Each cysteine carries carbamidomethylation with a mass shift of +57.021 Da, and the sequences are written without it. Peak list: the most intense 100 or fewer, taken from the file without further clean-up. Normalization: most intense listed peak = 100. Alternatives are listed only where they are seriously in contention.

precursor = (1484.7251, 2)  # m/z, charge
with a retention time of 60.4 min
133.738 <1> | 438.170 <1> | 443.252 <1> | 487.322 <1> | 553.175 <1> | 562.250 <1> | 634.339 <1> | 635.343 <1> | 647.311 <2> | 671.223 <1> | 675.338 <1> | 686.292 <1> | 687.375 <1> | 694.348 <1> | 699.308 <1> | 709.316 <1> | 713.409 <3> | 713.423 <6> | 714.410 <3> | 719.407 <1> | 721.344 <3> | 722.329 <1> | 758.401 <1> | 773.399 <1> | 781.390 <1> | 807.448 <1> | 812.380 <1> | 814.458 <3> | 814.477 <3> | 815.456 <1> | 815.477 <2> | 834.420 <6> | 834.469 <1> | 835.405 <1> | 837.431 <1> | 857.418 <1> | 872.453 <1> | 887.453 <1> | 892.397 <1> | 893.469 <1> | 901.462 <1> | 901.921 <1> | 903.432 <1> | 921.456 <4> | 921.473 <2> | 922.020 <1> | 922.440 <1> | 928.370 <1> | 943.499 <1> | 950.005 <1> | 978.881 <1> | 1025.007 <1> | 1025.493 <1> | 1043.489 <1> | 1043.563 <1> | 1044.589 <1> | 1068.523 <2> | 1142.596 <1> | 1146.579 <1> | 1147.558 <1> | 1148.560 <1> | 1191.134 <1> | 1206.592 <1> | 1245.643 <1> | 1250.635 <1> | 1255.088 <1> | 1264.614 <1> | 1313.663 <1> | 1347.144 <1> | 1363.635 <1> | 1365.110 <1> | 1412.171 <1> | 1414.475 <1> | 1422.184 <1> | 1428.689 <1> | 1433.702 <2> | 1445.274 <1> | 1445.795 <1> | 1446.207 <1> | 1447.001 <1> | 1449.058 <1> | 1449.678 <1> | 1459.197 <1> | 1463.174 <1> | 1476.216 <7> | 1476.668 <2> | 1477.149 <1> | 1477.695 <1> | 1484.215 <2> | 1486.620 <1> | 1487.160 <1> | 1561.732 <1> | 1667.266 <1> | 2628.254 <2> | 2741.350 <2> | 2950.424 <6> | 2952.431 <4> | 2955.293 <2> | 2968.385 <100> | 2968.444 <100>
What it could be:
  DILTDYLSPEFIQDM[Oxidation]QTQTPEQIVK [good]
Mods: oxidation on M15; Precursor mass error: -2.2 ppm; Intensity explained: 12%; Cleavages seen: 11 of 24; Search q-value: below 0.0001; Organism: Chryseobacterium nematophagum; Order not shown by the fragments: D1-T4, D5-Y6, P9-E10, F11-I12, D14-Q16, T17-Q18, P20-E21, Q22-K25
Peak annotations:
- 443.252: b4+
- 487.322: y4+
- 713.423: y6+
- 721.344: b6+
- 781.390: y13++
- 814.458: y7+
- 815.456: y7+ 13C
- 834.420: b7+
- 893.469: a8+
- 921.456: b8+
- 1043.563: y9+
- 1147.558: b10+
- 1148.560: b10+ 13C
- 1255.088: y21-NH3++
- 1433.702: y12+
- 1476.216: precursor-NH3++
- 1561.732: y13+

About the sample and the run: Sample origin: Chryseobacterium nematophagum. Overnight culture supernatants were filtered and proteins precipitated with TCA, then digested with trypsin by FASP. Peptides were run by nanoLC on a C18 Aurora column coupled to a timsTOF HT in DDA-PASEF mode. Conditions of this sample: material: culture supernatant (secreted proteins); genotype: wild type; time: overnight culture; extract: TCA precipitation. The peptides result from digestion with trypsin. Instrument = timsTOF HT.